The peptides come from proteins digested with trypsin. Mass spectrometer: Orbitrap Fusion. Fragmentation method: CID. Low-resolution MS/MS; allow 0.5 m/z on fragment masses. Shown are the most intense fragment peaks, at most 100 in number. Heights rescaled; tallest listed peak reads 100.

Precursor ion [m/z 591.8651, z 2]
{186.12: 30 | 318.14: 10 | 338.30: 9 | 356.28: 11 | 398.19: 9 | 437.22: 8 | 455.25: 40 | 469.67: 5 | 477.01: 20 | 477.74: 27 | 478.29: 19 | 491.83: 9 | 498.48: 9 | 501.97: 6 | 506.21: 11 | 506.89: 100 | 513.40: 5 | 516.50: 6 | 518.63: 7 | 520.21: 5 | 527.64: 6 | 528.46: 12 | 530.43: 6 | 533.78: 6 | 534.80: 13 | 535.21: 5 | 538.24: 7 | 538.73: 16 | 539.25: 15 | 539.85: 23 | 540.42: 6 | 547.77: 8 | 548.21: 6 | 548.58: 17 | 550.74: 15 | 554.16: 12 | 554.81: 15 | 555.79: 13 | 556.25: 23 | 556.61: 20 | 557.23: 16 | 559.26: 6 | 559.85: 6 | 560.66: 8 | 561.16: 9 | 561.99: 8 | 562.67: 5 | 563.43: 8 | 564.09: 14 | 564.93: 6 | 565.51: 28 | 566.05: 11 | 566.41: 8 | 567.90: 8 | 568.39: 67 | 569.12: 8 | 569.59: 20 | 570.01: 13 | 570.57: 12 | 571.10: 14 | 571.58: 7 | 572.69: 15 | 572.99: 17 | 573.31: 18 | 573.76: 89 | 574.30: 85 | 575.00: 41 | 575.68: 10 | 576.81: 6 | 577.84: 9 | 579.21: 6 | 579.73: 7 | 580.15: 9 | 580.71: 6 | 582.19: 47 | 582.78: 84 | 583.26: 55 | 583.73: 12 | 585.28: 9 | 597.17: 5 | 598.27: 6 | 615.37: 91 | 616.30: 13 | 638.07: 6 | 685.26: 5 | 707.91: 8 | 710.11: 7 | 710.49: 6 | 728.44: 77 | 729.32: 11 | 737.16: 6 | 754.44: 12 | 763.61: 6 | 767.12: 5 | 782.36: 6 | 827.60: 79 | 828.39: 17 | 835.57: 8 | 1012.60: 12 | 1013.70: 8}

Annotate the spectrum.
y2-H2O	186.12
y3	318.14
b4-H2O	338.30
b4	356.28
b5-H2O	437.22
b5	455.25
y9²⁺	478.29
y10²⁺	506.89
b6	568.39
precursor-H2O²⁺	582.78
y6-NH3	598.27
y6	615.37
y6 M+1	616.30
y7-H2O	710.49
y7	728.44
y7 M+1	729.32
y8	827.60
y10	1012.60
y10 M+1	1013.70

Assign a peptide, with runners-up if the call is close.
AVGKVLPSLNGK
Est. probability: 99%

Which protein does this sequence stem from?
Glyceraldehyde-3-phosphate dehydrogenase GAPC2, cytosolic (GAPC2, Q9FX54), residues 220 to 231 (shared; other genes: 1).

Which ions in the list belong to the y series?
y3, y6, y7, y8, y9 and y10.

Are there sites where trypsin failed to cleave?
1 missed: after K4.

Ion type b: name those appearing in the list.
b4, b5 and b6.